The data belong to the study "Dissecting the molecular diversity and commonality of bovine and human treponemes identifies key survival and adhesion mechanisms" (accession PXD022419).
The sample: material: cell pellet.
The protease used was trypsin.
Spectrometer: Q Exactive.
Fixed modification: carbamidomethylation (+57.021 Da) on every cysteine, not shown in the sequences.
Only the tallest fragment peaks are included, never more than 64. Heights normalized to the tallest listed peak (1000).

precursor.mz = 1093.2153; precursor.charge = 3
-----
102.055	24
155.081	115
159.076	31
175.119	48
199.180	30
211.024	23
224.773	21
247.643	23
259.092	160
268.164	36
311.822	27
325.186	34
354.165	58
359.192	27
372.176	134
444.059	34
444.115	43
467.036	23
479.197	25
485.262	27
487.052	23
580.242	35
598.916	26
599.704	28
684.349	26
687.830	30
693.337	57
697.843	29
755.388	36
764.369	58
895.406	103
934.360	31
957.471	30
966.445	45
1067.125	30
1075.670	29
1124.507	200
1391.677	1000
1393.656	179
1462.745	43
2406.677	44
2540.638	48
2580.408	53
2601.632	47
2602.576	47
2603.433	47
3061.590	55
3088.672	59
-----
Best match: EELIAQAACLTSIGLASSAPGLGTAMALTCSGR
How sure: 90%
Modifications: only the fixed ones
Formula: C136H233N39O48S3
Precursor mass error: +2.7 ppm
Residues the ladder does not order: A5-Q6, A8-A19, P20-L22, G23-T24, C30-G32
Peak labels: y1 175.119, y4 479.197, y5 580.242, y6 693.337, y7 764.369, y8 895.406, y9 966.445, y11 1124.507, y14 1391.677, b2 259.092, b3 372.176, b4 485.262, b6 684.349, b7 755.388, y14-NH3(2+) 687.830, b3-H2O 354.165, a1 102.055, internal-PG 155.081, internal-AS 159.076, internal-PGL 268.164, internal-PGLG 325.186, internal-TSIG 359.192